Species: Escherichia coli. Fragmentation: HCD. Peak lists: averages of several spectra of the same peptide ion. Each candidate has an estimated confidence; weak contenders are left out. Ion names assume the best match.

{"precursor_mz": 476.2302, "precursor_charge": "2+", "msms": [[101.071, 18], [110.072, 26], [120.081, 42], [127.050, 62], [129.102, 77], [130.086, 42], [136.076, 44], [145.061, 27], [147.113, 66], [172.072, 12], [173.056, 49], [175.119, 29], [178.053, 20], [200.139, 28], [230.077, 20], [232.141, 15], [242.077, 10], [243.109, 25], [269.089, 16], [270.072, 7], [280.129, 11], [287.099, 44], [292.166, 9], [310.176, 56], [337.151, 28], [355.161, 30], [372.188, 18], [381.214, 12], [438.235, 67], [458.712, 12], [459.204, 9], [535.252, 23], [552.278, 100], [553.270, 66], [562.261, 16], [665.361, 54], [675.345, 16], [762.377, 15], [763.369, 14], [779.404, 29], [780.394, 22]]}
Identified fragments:
147.113	y(1) +K
310.176	y(2) +Y
381.214	y(3) +A
438.235	y(4) +G
552.278	y(5) +N
665.361	y(6) +I
779.404	y(7) +N
173.056	b(2) +GD
287.099	b(3) +N
129.102	y(1)-H2O
130.086	y(1)-NH3
292.166	y(2)-H2O
535.252	y(5)-NH3
762.377	y(7)-NH3
269.089	b(3)-H2O
270.072	b(3)-NH3
145.061	a(2)
172.072	NG internal
230.077	DN internal
243.109	NGA internal
136.076	immonium Y
763.369	y(7)-NH3+i
Best match: GDNINGAYK
Probability: 99%
Competing matches: none
Mods: none
Monoisotopic mass: 950.4458 Da
Explained intensity: 63%
Residues whose order the peaks leave open: G1-D2